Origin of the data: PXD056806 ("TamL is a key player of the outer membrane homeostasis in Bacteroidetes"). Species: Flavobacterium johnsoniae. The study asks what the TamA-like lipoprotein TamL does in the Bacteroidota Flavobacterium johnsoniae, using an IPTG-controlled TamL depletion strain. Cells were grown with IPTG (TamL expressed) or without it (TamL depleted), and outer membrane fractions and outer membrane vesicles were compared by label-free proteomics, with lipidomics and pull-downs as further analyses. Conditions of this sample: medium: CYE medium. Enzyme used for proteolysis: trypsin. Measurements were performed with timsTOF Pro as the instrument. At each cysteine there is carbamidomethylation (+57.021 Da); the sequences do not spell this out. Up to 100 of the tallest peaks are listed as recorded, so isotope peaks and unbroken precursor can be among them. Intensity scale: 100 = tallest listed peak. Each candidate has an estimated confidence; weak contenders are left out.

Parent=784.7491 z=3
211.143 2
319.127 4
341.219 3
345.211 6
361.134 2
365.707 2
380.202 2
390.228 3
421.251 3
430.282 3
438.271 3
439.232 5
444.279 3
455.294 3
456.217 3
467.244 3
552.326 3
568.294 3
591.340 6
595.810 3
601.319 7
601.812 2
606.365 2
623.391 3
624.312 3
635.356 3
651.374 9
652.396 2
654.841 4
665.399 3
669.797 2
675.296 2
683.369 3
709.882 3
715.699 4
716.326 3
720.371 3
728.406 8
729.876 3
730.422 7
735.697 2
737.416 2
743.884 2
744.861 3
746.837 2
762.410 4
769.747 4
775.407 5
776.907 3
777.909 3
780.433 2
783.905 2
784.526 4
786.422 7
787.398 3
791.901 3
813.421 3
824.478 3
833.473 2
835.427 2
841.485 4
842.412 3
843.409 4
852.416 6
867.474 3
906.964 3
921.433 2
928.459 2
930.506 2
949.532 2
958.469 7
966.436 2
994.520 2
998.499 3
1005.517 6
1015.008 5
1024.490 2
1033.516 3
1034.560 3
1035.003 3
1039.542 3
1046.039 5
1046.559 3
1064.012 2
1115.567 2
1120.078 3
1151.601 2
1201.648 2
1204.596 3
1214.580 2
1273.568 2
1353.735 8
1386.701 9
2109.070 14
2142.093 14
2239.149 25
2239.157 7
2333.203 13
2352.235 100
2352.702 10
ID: IPINNVQSVGESSWIHFVTPK (very strong)
PTMs: none
Elemental formula: C108H166N28O31
Theoretical neutral mass: 2351.2274 Da
Cleavages seen: 14 of 20
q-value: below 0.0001
Order not shown by the fragments: N5-V6, V9-E11, S12-W14, P20-K21
Marked peaks: 345.211 (y3), 444.279 (y4), 591.340 (y5), 728.406 (y6), 841.485 (y7), 421.251 (y7^2), 1201.648 (y10), 601.319 (y10^2), 743.884 (y13^2), 787.398 (y14^2), 1015.008 (y18^2), 2142.093 (y19), 2239.149 (y20), 1120.078 (y20^2), 211.143 (b2), 438.271 (b4), 651.374 (b6), 1151.601 (b11), 2109.070 (b19), 824.478 (y7-17), 842.412 (y15-18^2), 762.410 (b7-17), 1005.517 (b10-17), 1046.039 (b19-18^2), 2352.235 (precursor), 361.134 (GESS internal), 439.232 (PINN internal), 456.217 (NNVQ internal)